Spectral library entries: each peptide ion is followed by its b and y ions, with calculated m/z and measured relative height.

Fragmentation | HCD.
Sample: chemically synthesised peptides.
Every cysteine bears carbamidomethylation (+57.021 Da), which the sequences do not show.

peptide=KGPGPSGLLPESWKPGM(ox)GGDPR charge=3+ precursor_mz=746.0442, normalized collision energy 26
BEGIN PEAKS
mz:175.119 ab:2 <y1>
mz:272.172 ab:82 <y2>
mz:401.679 ab:1 <y8^2>
mz:465.727 ab:1 <y9^2>
mz:560.803 ab:1 <b12^2>
mz:602.282 ab:1 <y11^2>
mz:694.388 ab:1 <b8>
mz:715.330 ab:2 <y13^2>
mz:717.891 ab:1 <b14^2>
mz:766.417 ab:1 <b15^2>
mz:802.351 ab:12 <y8>
mz:807.472 ab:5 <b9>
mz:925.467 ab:1 <b19^2>
mz:930.446 ab:1 <y9>
mz:977.478 ab:1 <y19^2>
mz:982.980 ab:100 <b20^2>
mz:1031.507 ab:1 <b21^2>
mz:1033.568 ab:3 <b11>
mz:1054.515 ab:1 <y21^2>
mz:1120.600 ab:4 <b12>
mz:1203.557 ab:1 <y11>
mz:1306.679 ab:5 <b13>
mz:1429.653 ab:1 <y13>
mz:1434.774 ab:5 <b14>
END PEAKS

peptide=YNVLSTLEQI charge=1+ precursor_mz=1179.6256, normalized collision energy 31
BEGIN PEAKS
mz:132.102 ab:2 <y1>
mz:260.160 ab:16 <y2>
mz:278.114 ab:81 <b2>
mz:377.182 ab:100 <b3>
mz:389.203 ab:5 <y3>
mz:490.266 ab:31 <b4>
mz:577.298 ab:7 <b5>
mz:603.335 ab:7 <y5>
mz:678.346 ab:9 <b6>
mz:791.430 ab:8 <b7>
mz:920.472 ab:6 <b8>
mz:1048.531 ab:3 <b9>
END PEAKS

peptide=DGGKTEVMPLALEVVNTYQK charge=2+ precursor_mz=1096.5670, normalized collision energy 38
BEGIN PEAKS
mz:147.113 ab:31 <y1>
mz:173.056 ab:8 <b2>
mz:230.077 ab:9 <b3>
mz:275.171 ab:36 <y2>
mz:358.172 ab:49 <b4>
mz:438.235 ab:49 <y3>
mz:459.220 ab:70 <b5>
mz:514.758 ab:10 <b10^2>
mz:539.282 ab:52 <y4>
mz:550.276 ab:14 <b11^2>
mz:588.262 ab:88 <b6>
mz:653.325 ab:100 <y5>
mz:687.331 ab:55 <b7>
mz:752.394 ab:90 <y6>
mz:753.405 ab:13 <y13^2>
mz:818.371 ab:61 <b8>
mz:851.462 ab:41 <y7>
mz:980.505 ab:25 <y8>
mz:1028.508 ab:10 <b10>
mz:1093.589 ab:14 <y9>
mz:1099.545 ab:25 <b11>
mz:1374.763 ab:78 <y12>
mz:1505.803 ab:10 <y13>
END PEAKS

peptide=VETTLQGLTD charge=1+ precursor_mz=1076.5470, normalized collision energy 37
BEGIN PEAKS
mz:134.045 ab:2 <y1>
mz:229.118 ab:100 <b2>
mz:235.092 ab:23 <y2>
mz:330.166 ab:29 <b3>
mz:348.177 ab:1 <y3>
mz:431.214 ab:7 <b4>
mz:533.257 ab:1 <y5>
mz:544.298 ab:3 <b5>
mz:729.378 ab:3 <b7>
END PEAKS

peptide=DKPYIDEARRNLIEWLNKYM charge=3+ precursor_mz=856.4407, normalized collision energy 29
BEGIN PEAKS
mz:150.058 ab:12 <y1>
mz:244.129 ab:23 <b2>
mz:313.122 ab:36 <y2>
mz:441.217 ab:12 <y3>
mz:555.260 ab:5 <y4>
mz:732.356 ab:8 <b6>
mz:736.386 ab:5 <b12^2>
mz:792.928 ab:5 <b13^2>
mz:818.443 ab:41 <y12^2>
mz:853.962 ab:5 <y13^2>
mz:854.423 ab:5 <y6>
mz:857.450 ab:9 <b14^2>
mz:918.483 ab:13 <y14^2>
mz:950.489 ab:9 <b15^2>
mz:1007.031 ab:68 <b16^2>
mz:1064.053 ab:38 <b17^2>
mz:1114.070 ab:9 <y17^2>
mz:1128.100 ab:68 <b18^2>
mz:1162.596 ab:100 <y18^2>
END PEAKS

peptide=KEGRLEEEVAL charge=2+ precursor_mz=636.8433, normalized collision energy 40
BEGIN PEAKS
mz:132.102 ab:75 <y1>
mz:203.139 ab:53 <y2>
mz:258.145 ab:6 <b2>
mz:357.201 ab:8 <b6^2>
mz:421.722 ab:12 <b7^2>
mz:471.267 ab:14 <b4>
mz:486.243 ab:45 <b8^2>
mz:535.777 ab:10 <b9^2>
mz:713.394 ab:15 <b6>
mz:842.437 ab:35 <b7>
mz:971.479 ab:100 <b8>
mz:1015.542 ab:12 <y9>
mz:1070.548 ab:12 <b9>
mz:1144.584 ab:9 <y10>
END PEAKS